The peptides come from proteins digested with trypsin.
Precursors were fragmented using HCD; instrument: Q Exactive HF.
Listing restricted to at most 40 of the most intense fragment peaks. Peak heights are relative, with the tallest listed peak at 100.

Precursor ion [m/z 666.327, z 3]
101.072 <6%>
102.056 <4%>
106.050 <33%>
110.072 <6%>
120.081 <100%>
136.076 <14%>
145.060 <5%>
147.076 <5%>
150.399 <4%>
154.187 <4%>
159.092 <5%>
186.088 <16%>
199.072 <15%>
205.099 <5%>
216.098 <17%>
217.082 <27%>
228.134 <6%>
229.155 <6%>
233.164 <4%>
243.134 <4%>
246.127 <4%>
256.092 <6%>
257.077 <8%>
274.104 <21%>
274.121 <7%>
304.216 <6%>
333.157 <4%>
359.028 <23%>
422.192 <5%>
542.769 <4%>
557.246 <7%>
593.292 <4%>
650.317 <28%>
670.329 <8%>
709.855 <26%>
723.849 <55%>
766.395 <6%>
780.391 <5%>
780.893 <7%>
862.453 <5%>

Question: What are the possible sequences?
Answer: SGAFGHLFRPDNFIFGQS (0.99)

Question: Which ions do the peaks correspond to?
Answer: y1 at 106.050; b2 at 145.060; b3 at 216.098; b6 at 557.246; b7 at 670.329; b11 2+ at 593.292; b12 2+ at 650.317; b13 2+ at 723.849; b14 2+ at 780.391; y2-NH3 at 217.082; y3-NH3 at 274.104; int(GQ) at 186.088; int(FG) at 205.099; int(FGQ) at 333.157; imm. Q at 101.072; imm. H at 110.072; imm. F at 120.081; b14 2+ iso1 at 780.893